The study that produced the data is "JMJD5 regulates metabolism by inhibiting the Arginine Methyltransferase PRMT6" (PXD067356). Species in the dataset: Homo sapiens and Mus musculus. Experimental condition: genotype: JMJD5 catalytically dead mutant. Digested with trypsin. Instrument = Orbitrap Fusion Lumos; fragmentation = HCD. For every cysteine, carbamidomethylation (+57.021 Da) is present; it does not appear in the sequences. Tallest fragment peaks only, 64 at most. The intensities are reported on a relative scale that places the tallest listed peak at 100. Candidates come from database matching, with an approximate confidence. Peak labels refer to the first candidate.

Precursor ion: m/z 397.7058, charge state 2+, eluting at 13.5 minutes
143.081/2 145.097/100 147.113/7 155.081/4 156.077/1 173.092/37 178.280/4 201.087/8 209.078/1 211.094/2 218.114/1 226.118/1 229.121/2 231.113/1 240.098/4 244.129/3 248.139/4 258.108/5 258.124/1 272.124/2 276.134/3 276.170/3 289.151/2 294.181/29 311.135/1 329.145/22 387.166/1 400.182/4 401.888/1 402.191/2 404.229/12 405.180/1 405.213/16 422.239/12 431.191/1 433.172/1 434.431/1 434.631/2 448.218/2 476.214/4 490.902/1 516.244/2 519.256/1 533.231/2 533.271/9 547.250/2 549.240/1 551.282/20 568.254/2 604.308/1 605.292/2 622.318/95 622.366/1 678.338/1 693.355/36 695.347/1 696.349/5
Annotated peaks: 147.113 (y1 +K); 294.181 (y2 +F); 422.239 (y3 +Q); 551.282 (y4 +E); 622.318 (y5 +A); 693.355 (y6 +A); 173.092 (b2 +TA); 244.129 (b3 +A); 276.170 (y2-18); 404.229 (y3-18); 405.213 (y3-17); 533.271 (y4-18); 604.308 (y5-18); 605.292 (y5-17); 155.081 (b2-18); 226.118 (b3-18); 145.097 (a2); 143.081 (int AA); 201.087 (int AE); 240.098 (int EQ-18); 248.139 (int QF-28); 258.108 (int EQ); 272.124 (int AAE); 276.134 (int QF); 311.135 (int AEQ-18); 329.145 (int AEQ); 387.166 (int EQF-18); 400.182 (int AAEQ); 405.180 (int EQF); 476.214 (int AEQF)
ID: TAAEQFK (0.99)
Modified residues: none | Calculated mass: 793.3970 Da | Precursor error: +0.0 ppm | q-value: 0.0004 | Species: Homo sapiens | Observed mass: 793.397 Da | Order not shown by the fragments: none